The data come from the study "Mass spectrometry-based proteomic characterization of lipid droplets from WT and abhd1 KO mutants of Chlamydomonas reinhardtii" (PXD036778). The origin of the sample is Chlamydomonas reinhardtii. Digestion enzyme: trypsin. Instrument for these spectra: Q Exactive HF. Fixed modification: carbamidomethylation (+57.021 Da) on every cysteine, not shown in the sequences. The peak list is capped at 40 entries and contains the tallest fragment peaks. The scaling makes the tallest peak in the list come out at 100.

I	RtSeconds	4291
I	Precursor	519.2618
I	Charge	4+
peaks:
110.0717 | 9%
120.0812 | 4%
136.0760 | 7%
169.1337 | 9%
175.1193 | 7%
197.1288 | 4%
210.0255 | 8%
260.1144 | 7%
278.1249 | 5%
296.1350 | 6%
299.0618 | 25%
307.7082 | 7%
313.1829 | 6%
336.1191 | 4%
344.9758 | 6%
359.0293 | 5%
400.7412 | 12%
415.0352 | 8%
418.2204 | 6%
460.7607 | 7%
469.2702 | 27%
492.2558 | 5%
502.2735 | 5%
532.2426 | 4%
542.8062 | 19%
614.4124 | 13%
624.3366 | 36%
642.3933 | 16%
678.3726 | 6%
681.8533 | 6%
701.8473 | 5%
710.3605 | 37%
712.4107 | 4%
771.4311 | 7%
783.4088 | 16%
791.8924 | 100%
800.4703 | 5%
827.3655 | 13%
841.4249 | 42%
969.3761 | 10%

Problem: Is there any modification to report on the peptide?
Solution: No modifications to list.

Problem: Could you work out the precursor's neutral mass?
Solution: A neutral mass of 2073.018 Da follows from (m/z − 1.00728) × 4.

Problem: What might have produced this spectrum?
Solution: ASHPVYGDYFHADLVARR
Est. probability: 0.99

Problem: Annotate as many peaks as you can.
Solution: 110.0717 [imm H]; 120.0812 [imm F]; 136.0760 [imm Y]; 169.1337 [int. PV-CO]; 175.1193 [y1]; 197.1288 [int. PV]; 278.1249 [b3-H2O]; 296.1350 [b3]; 307.7082 [y5²⁺]; 313.1829 [y8³⁺]; 336.1191 [int. YGD]; 400.7412 [y7²⁺]; 460.7607 [y8-NH3²⁺]; 469.2702 [y8²⁺]; 492.2558 [b5]; 532.2426 [int. PVYGD]; 542.8062 [y9²⁺]; 614.4124 [y5]; 624.3366 [y10²⁺]; 681.8533 [y11²⁺]; 701.8473 [y12-NH3²⁺]; 710.3605 [y12²⁺]; 712.4107 [y6-NH3]; 791.8924 [y13²⁺]; 800.4703 [y7]; 827.3655 [b8]; 841.4249 [y14²⁺]

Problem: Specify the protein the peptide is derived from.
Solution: DUF1365-domain-containing protein (CHLRE_06g269300v5, A0A2K3DN87), residues 147 to 164.

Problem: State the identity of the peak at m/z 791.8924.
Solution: m/z 791.8924 is due to y13²⁺, that is, the last 13 residues (YGDYFHADLVARR), charge 2+.

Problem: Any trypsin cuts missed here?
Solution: Missed cleavage count: 1; located after R17.